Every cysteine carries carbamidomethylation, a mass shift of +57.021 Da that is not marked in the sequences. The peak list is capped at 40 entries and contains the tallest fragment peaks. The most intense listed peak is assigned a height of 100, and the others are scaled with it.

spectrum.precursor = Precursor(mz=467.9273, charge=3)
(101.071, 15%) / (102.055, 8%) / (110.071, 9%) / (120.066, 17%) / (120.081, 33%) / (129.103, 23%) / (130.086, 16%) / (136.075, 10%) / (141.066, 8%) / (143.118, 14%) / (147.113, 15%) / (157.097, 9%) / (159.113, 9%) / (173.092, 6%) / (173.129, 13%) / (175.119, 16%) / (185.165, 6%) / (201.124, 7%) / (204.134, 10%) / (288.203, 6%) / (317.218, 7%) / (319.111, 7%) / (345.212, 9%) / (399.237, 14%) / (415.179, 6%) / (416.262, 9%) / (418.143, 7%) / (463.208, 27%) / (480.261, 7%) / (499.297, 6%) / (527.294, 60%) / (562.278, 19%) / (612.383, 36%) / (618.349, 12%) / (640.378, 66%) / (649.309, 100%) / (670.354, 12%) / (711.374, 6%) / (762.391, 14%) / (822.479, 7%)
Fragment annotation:
| m/z | ion |
|---|---|
| 175.119 | y1 +R |
| 463.208 | y3 +QC |
| 562.278 | y4 +V |
| 649.309 | y5 +S |
| 762.391 | y6 +L |
| 399.237 | b3 +RIE |
| 527.294 | b4 +Q |
| 640.378 | b5 +L |
| 822.479 | b7-H2O |
| 499.297 | a4 |
| 612.383 | a5 |
| 173.129 | int. LS-CO |
| 201.124 | int. LS |
| 101.071 | immonium Q |
| 102.055 | immonium E |
First choice: RIEQLLSVQCR (99%)
Modifications: only the fixed ones
Intensity explained: 60%
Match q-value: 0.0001
From protein: Adenylosuccinate synthetase (TGGT1_279450, S7UHS9)
Location: 433-443
Taxon: Toxoplasma gondii
Neutral mass: 1400.760 Da
Residues whose order the peaks leave open: R1-E3, Q9-C10

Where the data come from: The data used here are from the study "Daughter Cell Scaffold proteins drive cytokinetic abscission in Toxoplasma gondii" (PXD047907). The sample was taken from Toxoplasma gondii GT1. Sample conditions: material: tachyzoites. The digesting enzyme was trypsin. The data come from Q Exactive.